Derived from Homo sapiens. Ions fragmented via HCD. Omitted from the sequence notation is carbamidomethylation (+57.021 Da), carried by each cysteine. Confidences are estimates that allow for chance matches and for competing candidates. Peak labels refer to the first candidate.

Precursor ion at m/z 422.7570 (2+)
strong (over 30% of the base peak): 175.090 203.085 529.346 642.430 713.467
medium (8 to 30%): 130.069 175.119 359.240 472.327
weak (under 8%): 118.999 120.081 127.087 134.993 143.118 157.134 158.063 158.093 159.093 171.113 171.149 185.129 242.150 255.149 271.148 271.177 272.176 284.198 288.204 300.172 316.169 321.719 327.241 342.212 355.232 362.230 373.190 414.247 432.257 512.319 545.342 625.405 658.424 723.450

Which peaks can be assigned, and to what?
175.12 = y(1) +R; 288.20 = y(2) +L; 359.24 = y(3) +A; 472.33 = y(4) +L; 529.35 = y(5) +G; 642.43 = y(6) +L; 321.72 = y(6)²⁺; 713.47 = y(7) +A; 203.09 = b(2) +MA; 316.17 = b(3) +L; 373.19 = b(4) +G; 158.09 = y(1)-NH3; 271.18 = y(2)-NH3; 342.21 = y(3)-NH3; 512.32 = y(5)-NH3; 625.41 = y(6)-NH3; 175.09 = a(2); 414.25 = prec-NH3²⁺; 143.12 = int. LG-CO; 157.13 = int. AL-CO; 171.11 = int. LG; 185.13 = int. AL; 242.15 = int. ALG; 284.20 = int. LGL; 355.23 = int. ALGL

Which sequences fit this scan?
- MALGLALR, 99%

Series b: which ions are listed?
b2, b3 and b4.